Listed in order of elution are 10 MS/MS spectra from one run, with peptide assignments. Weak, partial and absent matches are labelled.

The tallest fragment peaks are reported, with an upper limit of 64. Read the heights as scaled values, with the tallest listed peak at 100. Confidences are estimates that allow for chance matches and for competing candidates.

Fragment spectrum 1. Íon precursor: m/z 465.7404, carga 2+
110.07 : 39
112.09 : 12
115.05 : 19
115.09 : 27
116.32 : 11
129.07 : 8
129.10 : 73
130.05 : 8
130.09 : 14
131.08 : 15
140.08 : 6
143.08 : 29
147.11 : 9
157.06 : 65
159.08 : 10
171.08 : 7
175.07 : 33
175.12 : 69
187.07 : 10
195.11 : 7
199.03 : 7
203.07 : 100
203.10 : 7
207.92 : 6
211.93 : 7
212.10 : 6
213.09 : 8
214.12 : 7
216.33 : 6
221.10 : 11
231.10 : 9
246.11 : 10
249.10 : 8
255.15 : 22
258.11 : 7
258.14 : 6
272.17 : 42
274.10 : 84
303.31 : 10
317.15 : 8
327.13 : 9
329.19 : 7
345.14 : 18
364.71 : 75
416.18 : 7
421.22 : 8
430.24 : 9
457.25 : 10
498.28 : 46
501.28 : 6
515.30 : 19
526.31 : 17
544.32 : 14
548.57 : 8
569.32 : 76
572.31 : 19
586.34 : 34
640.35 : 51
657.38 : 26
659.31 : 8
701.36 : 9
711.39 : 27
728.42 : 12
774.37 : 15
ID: SDAAASRPR (confident)
Protein: Large ribosomal subunit protein eL6 (Rpl6, P47911)
Protein positions: 21-29
Protein's organism: Mus musculus
Termini: one end was not made by the enzyme
Order taken from the database: S1-D2, S6-R7
Labelled peaks:
110.07 : 39 <?>
112.09 : 12 <R-NH3 immonium>
115.05 : 19 <?>
115.09 : 27 <internal AA-CO>
116.32 : 11 <?>
129.07 : 8 <?>
129.10 : 73 <?>
130.05 : 8 <?>
130.09 : 14 <?>
131.08 : 15 <internal AS-CO>
140.08 : 6 <?>
143.08 : 29 <internal AA>
147.11 : 9 <?>
157.06 : 65 <?>
159.08 : 10 <internal AS>
171.08 : 7 <?>
175.07 : 33 <a2>
175.12 : 69 <y1>
187.07 : 10 <internal DA>
195.11 : 7 <?>
199.03 : 7 <?>
203.07 : 100 <b2>
203.10 : 7 <?>
207.92 : 6 <?>
211.93 : 7 <?>
212.10 : 6 <?>
213.09 : 8 <?>
214.12 : 7 <internal AAA>
216.33 : 6 <?>
221.10 : 11 <?>
231.10 : 9 <?>
246.11 : 10 <a3>
249.10 : 8 <?>
255.15 : 22 <y2-NH3>
258.11 : 7 <internal DAA>
258.14 : 6 <?>
272.17 : 42 <y2>
274.10 : 84 <b3>
303.31 : 10 <?>
317.15 : 8 <a4>
327.13 : 9 <b4-H2O>
329.19 : 7 <y6^2+>
345.14 : 18 <b4>
364.71 : 75 <y7^2+>
416.18 : 7 <b5>
421.22 : 8 <?>
430.24 : 9 <?>
457.25 : 10 <?>
498.28 : 46 <y4-NH3>
501.28 : 6 <?>
515.30 : 19 <y4>
526.31 : 17 <?>
544.32 : 14 <?>
548.57 : 8 <?>
569.32 : 76 <y5-NH3>
572.31 : 19 <?>
586.34 : 34 <y5>
640.35 : 51 <y6-NH3>
657.38 : 26 <y6>
659.31 : 8 <b7>
701.36 : 9 <?>
711.39 : 27 <y7-NH3>
728.42 : 12 <y7>
774.37 : 15 <?>

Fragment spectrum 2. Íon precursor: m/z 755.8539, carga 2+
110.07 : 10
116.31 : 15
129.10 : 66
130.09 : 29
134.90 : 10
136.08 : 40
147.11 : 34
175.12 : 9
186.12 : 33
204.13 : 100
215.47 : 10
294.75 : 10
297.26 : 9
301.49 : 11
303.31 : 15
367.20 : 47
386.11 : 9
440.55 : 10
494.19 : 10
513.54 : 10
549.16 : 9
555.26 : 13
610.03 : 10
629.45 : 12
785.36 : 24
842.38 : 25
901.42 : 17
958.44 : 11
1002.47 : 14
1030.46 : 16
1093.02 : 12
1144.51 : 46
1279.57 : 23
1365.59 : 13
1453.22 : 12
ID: GNR(me)GSGGGQGSTNYGK (unlikely)
Labelled peaks:
110.07 : 10 <?>
116.31 : 15 <?>
129.10 : 66 <y1-H2O>
130.09 : 29 <y1-NH3>
134.90 : 10 <?>
136.08 : 40 <Y immonium>
147.11 : 34 <y1>
175.12 : 9 <?>
186.12 : 33 <y2-H2O>
204.13 : 100 <y2>
215.47 : 10 <?>
294.75 : 10 <?>
297.26 : 9 <?>
301.49 : 11 <?>
303.31 : 15 <?>
367.20 : 47 <y3>
386.11 : 9 <?>
440.55 : 10 <?>
494.19 : 10 <?>
513.54 : 10 <?>
549.16 : 9 <?>
555.26 : 13 <?>
610.03 : 10 <?>
629.45 : 12 <?>
785.36 : 24 <b9>
842.38 : 25 <b10>
901.42 : 17 <?>
958.44 : 11 <?>
1002.47 : 14 <a12>
1030.46 : 16 <b12>
1093.02 : 12 <?>
1144.51 : 46 <b13>
1279.57 : 23 <?>
1365.59 : 13 <?>
1453.22 : 12 <?>

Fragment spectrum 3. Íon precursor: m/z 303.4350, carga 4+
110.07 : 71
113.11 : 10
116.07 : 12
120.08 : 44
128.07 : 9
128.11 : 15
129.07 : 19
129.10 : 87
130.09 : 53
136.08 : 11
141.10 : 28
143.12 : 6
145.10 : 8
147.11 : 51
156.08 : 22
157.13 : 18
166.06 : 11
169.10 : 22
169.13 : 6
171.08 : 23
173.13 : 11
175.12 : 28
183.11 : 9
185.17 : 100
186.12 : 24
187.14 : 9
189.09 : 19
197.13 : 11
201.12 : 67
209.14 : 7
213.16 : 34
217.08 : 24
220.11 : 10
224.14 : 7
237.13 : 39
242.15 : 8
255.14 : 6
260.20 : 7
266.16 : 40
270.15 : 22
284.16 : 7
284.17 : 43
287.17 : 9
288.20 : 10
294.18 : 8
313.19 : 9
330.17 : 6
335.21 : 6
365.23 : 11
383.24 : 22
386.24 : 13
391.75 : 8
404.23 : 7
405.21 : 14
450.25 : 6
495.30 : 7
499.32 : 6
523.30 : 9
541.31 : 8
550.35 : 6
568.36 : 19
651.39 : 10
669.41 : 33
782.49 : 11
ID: LVTDLTK(cam)VHK (likely)
Labelled peaks:
110.07 : 71 <H immonium>
113.11 : 10 <?>
116.07 : 12 <?>
120.08 : 44 <?>
128.07 : 9 <?>
128.11 : 15 <?>
129.07 : 19 <?>
129.10 : 87 <y1-H2O>
130.09 : 53 <y1-NH3>
136.08 : 11 <?>
141.10 : 28 <?>
143.12 : 6 <?>
145.10 : 8 <?>
147.11 : 51 <y1>
156.08 : 22 <?>
157.13 : 18 <?>
166.06 : 11 <?>
169.10 : 22 <?>
169.13 : 6 <?>
171.08 : 23 <?>
173.13 : 11 <?>
175.12 : 28 <?>
183.11 : 9 <?>
185.17 : 100 <a2>
186.12 : 24 <?>
187.14 : 9 <?>
189.09 : 19 <?>
197.13 : 11 <?>
201.12 : 67 <?>
209.14 : 7 <?>
213.16 : 34 <b2>
217.08 : 24 <?>
220.11 : 10 <?>
224.14 : 7 <?>
237.13 : 39 <?>
242.15 : 8 <?>
255.14 : 6 <?>
260.20 : 7 <?>
266.16 : 40 <y2-H2O>
270.15 : 22 <?>
284.16 : 7 <?>
284.17 : 43 <y2>
287.17 : 9 <?>
288.20 : 10 <?>
294.18 : 8 <?>
313.19 : 9 <?>
330.17 : 6 <internal TDL>
335.21 : 6 <y5^2+>
365.23 : 11 <y3-H2O>
383.24 : 22 <y3>
386.24 : 13 <internal TK(cam)V>
391.75 : 8 <y6^2+>
404.23 : 7 <?>
405.21 : 14 <?>
450.25 : 6 <?>
495.30 : 7 <?>
499.32 : 6 <internal LTK(cam)V>
523.30 : 9 <internal TK(cam)VH>
541.31 : 8 <?>
550.35 : 6 <y4-H2O>
568.36 : 19 <y4>
651.39 : 10 <y5-H2O>
669.41 : 33 <y5>
782.49 : 11 <y6>

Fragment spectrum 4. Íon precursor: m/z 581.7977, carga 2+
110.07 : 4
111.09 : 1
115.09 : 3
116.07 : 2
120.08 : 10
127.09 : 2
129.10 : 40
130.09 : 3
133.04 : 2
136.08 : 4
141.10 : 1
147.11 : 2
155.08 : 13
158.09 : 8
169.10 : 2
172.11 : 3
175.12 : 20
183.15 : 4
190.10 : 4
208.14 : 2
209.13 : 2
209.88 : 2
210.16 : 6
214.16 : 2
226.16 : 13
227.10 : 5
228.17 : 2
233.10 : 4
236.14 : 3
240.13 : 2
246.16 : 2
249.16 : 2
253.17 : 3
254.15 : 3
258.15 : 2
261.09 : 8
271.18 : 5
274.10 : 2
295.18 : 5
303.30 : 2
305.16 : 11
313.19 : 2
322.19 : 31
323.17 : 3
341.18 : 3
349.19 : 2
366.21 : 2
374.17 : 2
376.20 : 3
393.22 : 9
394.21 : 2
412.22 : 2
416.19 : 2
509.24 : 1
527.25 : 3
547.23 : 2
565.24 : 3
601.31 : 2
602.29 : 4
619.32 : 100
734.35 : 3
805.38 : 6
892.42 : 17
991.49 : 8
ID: (carb)-KVSADPEFAR (probable)
Protein: Carbonyl reductase [NADPH] 2 (Cbr2, P08074)
Protein positions: 189-198
Protein's organism: Mus musculus
Order taken from the database: P6-E7
Labelled peaks:
110.07 : 4 <?>
111.09 : 1 <?>
115.09 : 3 <?>
116.07 : 2 <?>
120.08 : 10 <F immonium>
127.09 : 2 <?>
129.10 : 40 <?>
130.09 : 3 <?>
133.04 : 2 <?>
136.08 : 4 <?>
141.10 : 1 <?>
147.11 : 2 <?>
155.08 : 13 <?>
158.09 : 8 <y1-NH3>
169.10 : 2 <?>
172.11 : 3 <b1>
175.12 : 20 <y1>
183.15 : 4 <?>
190.10 : 4 <?>
208.14 : 2 <?>
209.13 : 2 <?>
209.88 : 2 <?>
210.16 : 6 <?>
214.16 : 2 <?>
226.16 : 13 <?>
227.10 : 5 <internal PE>
228.17 : 2 <?>
233.10 : 4 <?>
236.14 : 3 <?>
240.13 : 2 <internal VSA-H2O>
246.16 : 2 <y2>
249.16 : 2 <?>
253.17 : 3 <b2-H2O>
254.15 : 3 <b2-NH3>
258.15 : 2 <internal VSA>
261.09 : 8 <?>
271.18 : 5 <b2>
274.10 : 2 <internal SAD>
295.18 : 5 <?>
303.30 : 2 <?>
305.16 : 11 <?>
313.19 : 2 <?>
322.19 : 31 <?>
323.17 : 3 <?>
341.18 : 3 <b3-NH3>
349.19 : 2 <?>
366.21 : 2 <?>
374.17 : 2 <internal PEF>
376.20 : 3 <y3-NH3>
393.22 : 9 <y3>
394.21 : 2 <?>
412.22 : 2 <b4-NH3>
416.19 : 2 <?>
509.24 : 1 <?>
527.25 : 3 <b5-NH3>
547.23 : 2 <?>
565.24 : 3 <?>
601.31 : 2 <y5-H2O>
602.29 : 4 <y5-NH3>
619.32 : 100 <y5>
734.35 : 3 <y6>
805.38 : 6 <y7>
892.42 : 17 <y8>
991.49 : 8 <y9>

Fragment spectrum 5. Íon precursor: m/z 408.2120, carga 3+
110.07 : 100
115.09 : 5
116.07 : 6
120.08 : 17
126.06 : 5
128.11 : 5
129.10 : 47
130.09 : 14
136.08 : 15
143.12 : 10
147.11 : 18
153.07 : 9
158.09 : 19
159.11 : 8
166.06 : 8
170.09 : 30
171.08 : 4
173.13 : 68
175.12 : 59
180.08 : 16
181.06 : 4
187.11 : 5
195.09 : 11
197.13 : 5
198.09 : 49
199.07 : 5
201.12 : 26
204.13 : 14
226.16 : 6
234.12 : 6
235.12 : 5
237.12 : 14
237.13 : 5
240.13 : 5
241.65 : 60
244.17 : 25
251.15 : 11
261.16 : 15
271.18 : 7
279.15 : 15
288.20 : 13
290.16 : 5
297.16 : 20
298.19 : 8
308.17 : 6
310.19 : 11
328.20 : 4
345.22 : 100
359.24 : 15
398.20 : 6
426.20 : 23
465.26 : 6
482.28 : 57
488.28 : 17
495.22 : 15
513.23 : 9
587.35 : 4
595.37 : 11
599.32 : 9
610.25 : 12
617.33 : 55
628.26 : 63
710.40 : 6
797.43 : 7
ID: QS(-h2o)VESDIHGLR (probable)
Protein: Keratin, type I cytoskeletal 18 (Krt18, P05784)
Protein positions: 169-179
Protein's organism: Mus musculus
Order taken from the database: Q1-S2
Labelled peaks:
110.07 : 100 <H immonium>
115.09 : 5 <?>
116.07 : 6 <?>
120.08 : 17 <?>
126.06 : 5 <?>
128.11 : 5 <?>
129.10 : 47 <?>
130.09 : 14 <?>
136.08 : 15 <?>
143.12 : 10 <?>
147.11 : 18 <?>
153.07 : 9 <?>
158.09 : 19 <y1-NH3>
159.11 : 8 <?>
166.06 : 8 <?>
170.09 : 30 <a2>
171.08 : 4 <?>
173.13 : 68 <?>
175.12 : 59 <y1>
180.08 : 16 <b2-H2O>
181.06 : 4 <b2-NH3>
187.11 : 5 <?>
195.09 : 11 <internal HG>
197.13 : 5 <?>
198.09 : 49 <b2>
199.07 : 5 <?>
201.12 : 26 <?>
204.13 : 14 <?>
226.16 : 6 <?>
234.12 : 6 <?>
235.12 : 5 <?>
237.12 : 14 <?>
237.13 : 5 <?>
240.13 : 5 <?>
241.65 : 60 <y4^2+>
244.17 : 25 <?>
251.15 : 11 <internal IH>
261.16 : 15 <?>
271.18 : 7 <y2-NH3>
279.15 : 15 <b3-H2O>
288.20 : 13 <y2>
290.16 : 5 <?>
297.16 : 20 <b3>
298.19 : 8 <y5^2+>
308.17 : 6 <internal IHG>
310.19 : 11 <?>
328.20 : 4 <y3-NH3>
345.22 : 100 <y3>
359.24 : 15 <?>
398.20 : 6 <a4>
426.20 : 23 <b4>
465.26 : 6 <y4-NH3>
482.28 : 57 <y4>
488.28 : 17 <?>
495.22 : 15 <b5-H2O>
513.23 : 9 <b5>
587.35 : 4 <?>
595.37 : 11 <y5>
599.32 : 9 <?>
610.25 : 12 <b6-H2O>
617.33 : 55 <?>
628.26 : 63 <b6>
710.40 : 6 <y6>
797.43 : 7 <y7>

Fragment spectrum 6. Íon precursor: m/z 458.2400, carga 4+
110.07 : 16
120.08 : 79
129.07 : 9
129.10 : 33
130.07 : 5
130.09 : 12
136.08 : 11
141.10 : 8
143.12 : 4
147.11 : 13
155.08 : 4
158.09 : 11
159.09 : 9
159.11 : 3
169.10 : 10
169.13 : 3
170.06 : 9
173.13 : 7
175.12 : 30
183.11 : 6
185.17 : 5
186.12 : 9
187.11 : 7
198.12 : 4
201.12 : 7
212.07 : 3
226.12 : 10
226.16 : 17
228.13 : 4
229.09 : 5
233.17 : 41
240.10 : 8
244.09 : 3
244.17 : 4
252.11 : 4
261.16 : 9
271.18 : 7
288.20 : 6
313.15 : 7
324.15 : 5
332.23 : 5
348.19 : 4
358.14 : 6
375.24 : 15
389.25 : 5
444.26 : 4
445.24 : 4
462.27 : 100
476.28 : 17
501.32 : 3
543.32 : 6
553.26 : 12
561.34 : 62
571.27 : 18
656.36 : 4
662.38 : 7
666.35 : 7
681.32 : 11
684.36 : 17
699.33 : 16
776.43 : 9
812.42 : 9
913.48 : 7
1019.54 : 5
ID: IFINNEWHNSVSGK(cam)K (likely)
Labelled peaks:
110.07 : 16 <H immonium>
120.08 : 79 <F immonium>
129.07 : 9 <?>
129.10 : 33 <y1-H2O>
130.07 : 5 <?>
130.09 : 12 <y1-NH3>
136.08 : 11 <?>
141.10 : 8 <?>
143.12 : 4 <?>
147.11 : 13 <y1>
155.08 : 4 <?>
158.09 : 11 <?>
159.09 : 9 <W immonium>
159.11 : 3 <?>
169.10 : 10 <?>
169.13 : 3 <?>
170.06 : 9 <?>
173.13 : 7 <?>
175.12 : 30 <?>
183.11 : 6 <?>
185.17 : 5 <?>
186.12 : 9 <?>
187.11 : 7 <?>
198.12 : 4 <?>
201.12 : 7 <?>
212.07 : 3 <?>
226.12 : 10 <?>
226.16 : 17 <?>
228.13 : 4 <?>
229.09 : 5 <?>
233.17 : 41 <a2>
240.10 : 8 <?>
244.09 : 3 <?>
244.17 : 4 <?>
252.11 : 4 <?>
261.16 : 9 <b2>
271.18 : 7 <?>
288.20 : 6 <?>
313.15 : 7 <?>
324.15 : 5 <?>
332.23 : 5 <y2>
348.19 : 4 <?>
358.14 : 6 <internal NNE>
375.24 : 15 <?>
389.25 : 5 <y3>
444.26 : 4 <?>
445.24 : 4 <?>
462.27 : 100 <?>
476.28 : 17 <y4>
501.32 : 3 <?>
543.32 : 6 <?>
553.26 : 12 <?>
561.34 : 62 <?>
571.27 : 18 <?>
656.36 : 4 <?>
662.38 : 7 <y6>
666.35 : 7 <?>
681.32 : 11 <?>
684.36 : 17 <?>
699.33 : 16 <?>
776.43 : 9 <y7>
812.42 : 9 <?>
913.48 : 7 <y8>
1019.54 : 5 <?>

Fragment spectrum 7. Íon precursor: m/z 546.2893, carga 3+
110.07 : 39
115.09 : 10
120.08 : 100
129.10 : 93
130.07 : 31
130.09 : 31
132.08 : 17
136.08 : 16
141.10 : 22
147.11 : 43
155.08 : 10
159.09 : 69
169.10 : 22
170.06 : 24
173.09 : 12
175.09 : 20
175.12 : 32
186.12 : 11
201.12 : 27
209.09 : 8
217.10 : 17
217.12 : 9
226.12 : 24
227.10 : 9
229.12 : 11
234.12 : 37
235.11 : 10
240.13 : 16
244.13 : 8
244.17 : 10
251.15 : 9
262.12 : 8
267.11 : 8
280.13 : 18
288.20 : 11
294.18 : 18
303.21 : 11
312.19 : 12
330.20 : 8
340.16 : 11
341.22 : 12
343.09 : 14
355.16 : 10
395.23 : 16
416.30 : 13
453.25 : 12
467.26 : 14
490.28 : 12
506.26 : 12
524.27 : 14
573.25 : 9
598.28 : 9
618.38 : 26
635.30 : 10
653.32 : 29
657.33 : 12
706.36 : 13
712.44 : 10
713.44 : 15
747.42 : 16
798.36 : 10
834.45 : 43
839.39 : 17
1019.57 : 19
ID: NFDLQK(cam)SEAMLRK (probable)
Protein: SEC14-like 3 (S. cerevisiae) (Sec14l3, Q5SQ27)
Protein positions: 46-58
Protein's organism: Mus musculus
Order taken from the database: N1-F2, D3-Q5, A9-M10
Labelled peaks:
110.07 : 39 <?>
115.09 : 10 <?>
120.08 : 100 <F immonium>
129.10 : 93 <y1-H2O>
130.07 : 31 <?>
130.09 : 31 <y1-NH3>
132.08 : 17 <?>
136.08 : 16 <?>
141.10 : 22 <?>
147.11 : 43 <y1>
155.08 : 10 <?>
159.09 : 69 <?>
169.10 : 22 <?>
170.06 : 24 <?>
173.09 : 12 <?>
175.09 : 20 <?>
175.12 : 32 <?>
186.12 : 11 <?>
201.12 : 27 <?>
209.09 : 8 <?>
217.10 : 17 <?>
217.12 : 9 <?>
226.12 : 24 <?>
227.10 : 9 <?>
229.12 : 11 <?>
234.12 : 37 <a2>
235.11 : 10 <?>
240.13 : 16 <?>
244.13 : 8 <?>
244.17 : 10 <?>
251.15 : 9 <?>
262.12 : 8 <b2>
267.11 : 8 <?>
280.13 : 18 <?>
288.20 : 11 <?>
294.18 : 18 <?>
303.21 : 11 <y2>
312.19 : 12 <?>
330.20 : 8 <?>
340.16 : 11 <?>
341.22 : 12 <?>
343.09 : 14 <?>
355.16 : 10 <?>
395.23 : 16 <?>
416.30 : 13 <y3>
453.25 : 12 <?>
467.26 : 14 <?>
490.28 : 12 <?>
506.26 : 12 <?>
524.27 : 14 <?>
573.25 : 9 <?>
598.28 : 9 <?>
618.38 : 26 <y5>
635.30 : 10 <?>
653.32 : 29 <?>
657.33 : 12 <?>
706.36 : 13 <?>
712.44 : 10 <?>
713.44 : 15 <?>
747.42 : 16 <y6>
798.36 : 10 <?>
834.45 : 43 <y7>
839.39 : 17 <?>
1019.57 : 19 <y8>

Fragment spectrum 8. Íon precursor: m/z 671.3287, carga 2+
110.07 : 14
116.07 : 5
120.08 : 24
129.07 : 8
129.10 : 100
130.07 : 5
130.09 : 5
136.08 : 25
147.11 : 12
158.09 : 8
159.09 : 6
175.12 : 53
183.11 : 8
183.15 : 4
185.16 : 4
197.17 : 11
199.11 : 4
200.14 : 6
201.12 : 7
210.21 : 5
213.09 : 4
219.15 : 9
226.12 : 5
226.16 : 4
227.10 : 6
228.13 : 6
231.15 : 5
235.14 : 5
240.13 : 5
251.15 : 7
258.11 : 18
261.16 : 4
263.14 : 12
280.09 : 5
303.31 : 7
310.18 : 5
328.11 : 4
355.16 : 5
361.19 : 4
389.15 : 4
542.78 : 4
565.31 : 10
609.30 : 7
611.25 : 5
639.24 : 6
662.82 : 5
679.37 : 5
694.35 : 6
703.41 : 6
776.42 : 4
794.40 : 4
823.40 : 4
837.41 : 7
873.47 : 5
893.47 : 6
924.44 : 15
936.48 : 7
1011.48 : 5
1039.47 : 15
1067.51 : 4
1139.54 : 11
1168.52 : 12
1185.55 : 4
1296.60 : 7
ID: AGEMVEVLTSQR plus a sodium ion in place of a proton (+21.982 Da), site not determined (probable)
Protein: SEC14-like 3 (S. cerevisiae) (Sec14l3, Q5SQ27)
Protein positions: 331-342
Protein's organism: Mus musculus
Labelled peaks:
110.07 : 14 <?>
116.07 : 5 <?>
120.08 : 24 <?>
129.07 : 8 <b2>
129.10 : 100 <?>
130.07 : 5 <?>
130.09 : 5 <?>
136.08 : 25 <?>
147.11 : 12 <?>
158.09 : 8 <y1-NH3>
159.09 : 6 <?>
175.12 : 53 <y1>
183.11 : 8 <?>
183.15 : 4 <?>
185.16 : 4 <?>
197.17 : 11 <?>
199.11 : 4 <?>
200.14 : 6 <?>
201.12 : 7 <?>
210.21 : 5 <?>
213.09 : 4 <?>
219.15 : 9 <?>
226.12 : 5 <?>
226.16 : 4 <?>
227.10 : 6 <?>
228.13 : 6 <?>
231.15 : 5 <?>
235.14 : 5 <?>
240.13 : 5 <?>
251.15 : 7 <?>
258.11 : 18 <b3>
261.16 : 4 <?>
263.14 : 12 <?>
280.09 : 5 <?>
303.31 : 7 <?>
310.18 : 5 <?>
328.11 : 4 <?>
355.16 : 5 <?>
361.19 : 4 <?>
389.15 : 4 <b4>
542.78 : 4 <y9^2+>
565.31 : 10 <?>
609.30 : 7 <?>
611.25 : 5 <a6>
639.24 : 6 <b6>
662.82 : 5 <?>
679.37 : 5 <?>
694.35 : 6 <?>
703.41 : 6 <y6>
776.42 : 4 <?>
794.40 : 4 <?>
823.40 : 4 <?>
837.41 : 7 <y7-NH3>
873.47 : 5 <?>
893.47 : 6 <?>
924.44 : 15 <?>
936.48 : 7 <y8-NH3>
1011.48 : 5 <a10>
1039.47 : 15 <b10>
1067.51 : 4 <y9-NH3>
1139.54 : 11 <?>
1168.52 : 12 <?>
1185.55 : 4 <?>
1296.60 : 7 <?>

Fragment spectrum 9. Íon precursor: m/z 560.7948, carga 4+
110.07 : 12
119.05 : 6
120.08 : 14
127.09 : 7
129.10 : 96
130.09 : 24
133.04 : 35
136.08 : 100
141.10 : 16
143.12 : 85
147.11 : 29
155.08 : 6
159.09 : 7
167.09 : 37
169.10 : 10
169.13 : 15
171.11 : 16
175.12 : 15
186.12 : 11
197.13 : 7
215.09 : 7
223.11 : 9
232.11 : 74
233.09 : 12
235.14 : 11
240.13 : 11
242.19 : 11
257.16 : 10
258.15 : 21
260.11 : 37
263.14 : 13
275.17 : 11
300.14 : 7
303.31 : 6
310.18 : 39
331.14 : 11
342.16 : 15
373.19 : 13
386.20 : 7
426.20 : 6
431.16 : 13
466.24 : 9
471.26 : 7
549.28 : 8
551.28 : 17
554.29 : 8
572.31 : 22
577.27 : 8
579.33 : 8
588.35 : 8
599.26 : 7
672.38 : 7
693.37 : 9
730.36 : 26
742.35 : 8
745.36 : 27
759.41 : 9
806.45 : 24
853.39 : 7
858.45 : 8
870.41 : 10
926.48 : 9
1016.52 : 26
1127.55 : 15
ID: AVC(cam)VLKGDGPVQGTIH(cam)FEQK (possible)
Labelled peaks:
110.07 : 12 <H immonium>
119.05 : 6 <?>
120.08 : 14 <F immonium>
127.09 : 7 <?>
129.10 : 96 <y1-H2O>
130.09 : 24 <y1-NH3>
133.04 : 35 <C(cam) immonium>
136.08 : 100 <?>
141.10 : 16 <?>
143.12 : 85 <a2>
147.11 : 29 <y1>
155.08 : 6 <?>
159.09 : 7 <?>
167.09 : 37 <?>
169.10 : 10 <?>
169.13 : 15 <?>
171.11 : 16 <b2>
175.12 : 15 <?>
186.12 : 11 <?>
197.13 : 7 <?>
215.09 : 7 <?>
223.11 : 9 <?>
232.11 : 74 <?>
233.09 : 12 <?>
235.14 : 11 <?>
240.13 : 11 <?>
242.19 : 11 <?>
257.16 : 10 <y2-H2O>
258.15 : 21 <y2-NH3>
260.11 : 37 <?>
263.14 : 13 <?>
275.17 : 11 <y2>
300.14 : 7 <?>
303.31 : 6 <?>
310.18 : 39 <?>
331.14 : 11 <b3>
342.16 : 15 <?>
373.19 : 13 <internal C(cam)VL>
386.20 : 7 <y3-H2O>
426.20 : 6 <?>
431.16 : 13 <?>
466.24 : 9 <internal GTIH(cam)>
471.26 : 7 <?>
549.28 : 8 <?>
551.28 : 17 <y4>
554.29 : 8 <?>
572.31 : 22 <?>
577.27 : 8 <?>
579.33 : 8 <?>
588.35 : 8 <?>
599.26 : 7 <internal H(cam)FEQ>
672.38 : 7 <?>
693.37 : 9 <?>
730.36 : 26 <?>
742.35 : 8 <?>
745.36 : 27 <y5>
759.41 : 9 <?>
806.45 : 24 <?>
853.39 : 7 <?>
858.45 : 8 <y6>
870.41 : 10 <?>
926.48 : 9 <?>
1016.52 : 26 <y8>
1127.55 : 15 <y9-NH3>

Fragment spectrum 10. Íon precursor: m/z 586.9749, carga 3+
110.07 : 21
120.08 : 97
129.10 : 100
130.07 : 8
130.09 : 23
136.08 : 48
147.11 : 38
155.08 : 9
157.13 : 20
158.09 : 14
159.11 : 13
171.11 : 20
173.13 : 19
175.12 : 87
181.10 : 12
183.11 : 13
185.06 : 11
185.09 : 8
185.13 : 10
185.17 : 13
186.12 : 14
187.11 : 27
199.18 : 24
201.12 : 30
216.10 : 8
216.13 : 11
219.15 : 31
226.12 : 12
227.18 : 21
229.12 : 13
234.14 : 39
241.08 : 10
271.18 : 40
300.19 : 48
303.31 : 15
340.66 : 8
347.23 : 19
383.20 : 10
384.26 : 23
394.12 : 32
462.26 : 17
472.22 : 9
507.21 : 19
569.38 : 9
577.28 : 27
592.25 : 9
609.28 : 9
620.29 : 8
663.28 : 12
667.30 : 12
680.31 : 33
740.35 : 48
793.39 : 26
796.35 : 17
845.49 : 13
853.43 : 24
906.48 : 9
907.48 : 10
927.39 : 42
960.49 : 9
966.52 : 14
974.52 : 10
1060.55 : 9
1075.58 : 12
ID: DNGK(cam)HALIIYDDLSK (possible) or (cam)-DNGKHALIIYDDLSK (unlikely) or DNGKH(cam)ALIIYDDLSK (unlikely)
Labelled peaks (first sequence):
110.07 : 21 <H immonium>
120.08 : 97 <?>
129.10 : 100 <y1-H2O>
130.07 : 8 <?>
130.09 : 23 <y1-NH3>
136.08 : 48 <Y immonium>
147.11 : 38 <y1>
155.08 : 9 <?>
157.13 : 20 <?>
158.09 : 14 <?>
159.11 : 13 <?>
171.11 : 20 <?>
173.13 : 19 <?>
175.12 : 87 <?>
181.10 : 12 <?>
183.11 : 13 <?>
185.06 : 11 <?>
185.09 : 8 <?>
185.13 : 10 <?>
185.17 : 13 <?>
186.12 : 14 <?>
187.11 : 27 <?>
199.18 : 24 <?>
201.12 : 30 <?>
216.10 : 8 <?>
216.13 : 11 <y2-H2O>
219.15 : 31 <?>
226.12 : 12 <?>
227.18 : 21 <?>
229.12 : 13 <?>
234.14 : 39 <y2>
241.08 : 10 <?>
271.18 : 40 <?>
300.19 : 48 <?>
303.31 : 15 <?>
340.66 : 8 <b6^2+>
347.23 : 19 <y3>
383.20 : 10 <?>
384.26 : 23 <?>
394.12 : 32 <internal YDD>
462.26 : 17 <y4>
472.22 : 9 <b4>
507.21 : 19 <internal IYDD>
569.38 : 9 <?>
577.28 : 27 <y5>
592.25 : 9 <b5-NH3>
609.28 : 9 <b5>
620.29 : 8 <?>
663.28 : 12 <b6-NH3>
667.30 : 12 <?>
680.31 : 33 <b6>
740.35 : 48 <y6>
793.39 : 26 <b7>
796.35 : 17 <?>
845.49 : 13 <?>
853.43 : 24 <y7>
906.48 : 9 <b8>
907.48 : 10 <b8 isotope>
927.39 : 42 <?>
960.49 : 9 <?>
966.52 : 14 <y8>
974.52 : 10 <?>
1060.55 : 9 <?>
1075.58 : 12 <?>

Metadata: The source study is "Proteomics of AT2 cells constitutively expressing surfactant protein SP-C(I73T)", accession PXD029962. Sample organism: Mus musculus. AT2 cells isolated, proteins extracted by MPLEx, reduced, alkylated, trypsin digested, C18 desalted; nanoLC (70 cm C18) on Q Exactive HF-X, data-dependent HCD, label-free. Recorded for this sample: strain: C57BL/6J; material: isolated lung alveolar type 2 cells; genotype: wild type (WT/CreERT). Proteins were cut into peptides with trypsin. Frag. method: HCD.